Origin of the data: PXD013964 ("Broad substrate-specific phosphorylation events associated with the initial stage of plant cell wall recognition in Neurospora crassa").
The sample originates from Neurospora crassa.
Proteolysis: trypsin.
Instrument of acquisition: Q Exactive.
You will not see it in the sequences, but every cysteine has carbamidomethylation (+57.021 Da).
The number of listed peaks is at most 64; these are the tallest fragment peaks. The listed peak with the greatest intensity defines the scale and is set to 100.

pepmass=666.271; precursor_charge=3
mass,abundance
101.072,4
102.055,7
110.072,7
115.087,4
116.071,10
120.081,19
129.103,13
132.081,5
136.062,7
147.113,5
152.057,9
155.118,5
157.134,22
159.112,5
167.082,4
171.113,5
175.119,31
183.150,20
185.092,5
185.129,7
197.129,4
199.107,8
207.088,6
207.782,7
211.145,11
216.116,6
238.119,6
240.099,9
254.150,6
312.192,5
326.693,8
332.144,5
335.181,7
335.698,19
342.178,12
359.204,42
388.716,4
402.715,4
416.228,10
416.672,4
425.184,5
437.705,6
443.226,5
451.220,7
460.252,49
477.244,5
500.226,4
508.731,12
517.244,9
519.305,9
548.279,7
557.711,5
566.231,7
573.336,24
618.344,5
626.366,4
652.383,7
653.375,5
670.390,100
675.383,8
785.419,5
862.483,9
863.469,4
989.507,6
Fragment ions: 175.119 [y1] | 359.204 [y3] | 460.252 [y4] | 573.336 [y5] | 670.390 [y6] | 335.698 [y6 2+] | 785.419 [y7] | 185.129 [b2] | 342.178 [y3-NH3] | 443.226 [y4-NH3] | 652.383 [y6-H2O] | 326.693 [y6-H2O 2+] | 254.150 [b3-H3PO4] | 519.305 [b5-H3PO4] | 557.711 [b9-H3PO4 2+] | 157.134 [a2] | 167.082 [PS-H2O internal] | 171.113 [TP-CO internal] | 183.150 [PL-CO internal] | 185.092 [PS internal] | 199.107 [TP internal] | 211.145 [PL internal] | 312.192 [PLT internal] | 110.072 [immonium H] | 120.081 [immonium F]
Top candidate: ALS(ph)HKS(ph)S(ph)FNDPLTPSR - probable
PTMs: phosphorylation on S3, phosphorylation on S6 and phosphorylation on S7
Chemical formula: C76H124N23O34P3
Theoretical neutral mass: 1995.7894 Da
Share of listed intensity explained: 63%
Bonds covered: 7 of 15
From protein: Uncharacterized protein (NCU01277, Q7S7B5)
Protein's organism: Neurospora crassa
Precursor neutral mass: 1995.791 Da